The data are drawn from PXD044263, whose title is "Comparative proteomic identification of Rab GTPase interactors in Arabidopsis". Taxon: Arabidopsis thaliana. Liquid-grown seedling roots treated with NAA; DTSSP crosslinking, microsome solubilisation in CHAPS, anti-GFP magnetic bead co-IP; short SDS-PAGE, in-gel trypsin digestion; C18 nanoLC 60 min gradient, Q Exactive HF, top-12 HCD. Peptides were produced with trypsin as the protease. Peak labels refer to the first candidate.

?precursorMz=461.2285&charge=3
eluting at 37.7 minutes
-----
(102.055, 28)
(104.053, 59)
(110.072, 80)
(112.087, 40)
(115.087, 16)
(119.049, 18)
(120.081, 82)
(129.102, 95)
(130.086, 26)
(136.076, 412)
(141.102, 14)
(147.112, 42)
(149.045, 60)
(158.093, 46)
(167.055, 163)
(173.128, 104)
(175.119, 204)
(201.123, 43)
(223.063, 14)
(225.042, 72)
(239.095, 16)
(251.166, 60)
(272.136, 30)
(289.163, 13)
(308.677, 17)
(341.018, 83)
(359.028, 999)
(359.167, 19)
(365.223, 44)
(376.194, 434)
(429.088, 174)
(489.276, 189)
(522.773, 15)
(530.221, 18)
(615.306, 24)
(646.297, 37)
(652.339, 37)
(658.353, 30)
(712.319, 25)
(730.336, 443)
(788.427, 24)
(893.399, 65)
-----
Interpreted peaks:
* 175.119 = y(1) +R
* 289.163 = y(2) +N
* 376.194 = y(3) +S
* 489.276 = y(4) +L
* 652.339 = y(5) +Y
* 201.123 = b(2) +SL
* 615.306 = b(5) +REE
* 730.336 = b(6) +D
* 893.399 = b(7) +Y
* 158.093 = y(1)-NH3
* 272.136 = y(2)-NH3
* 359.167 = y(3)-NH3
* 712.319 = b(6)-H2O
* 173.128 = a(2)
* 530.221 = int REED
* 102.055 = Imm-E
* 112.087 = Imm-R-NH3
* 136.076 = Imm-Y
Sequences that fit:
#1 SLREEDYLSNR (prob. 99%)
Mass error: +0.2 ppm
Cleavages seen: 7 of 10
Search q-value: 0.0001
Observed mass: 1380.664 Da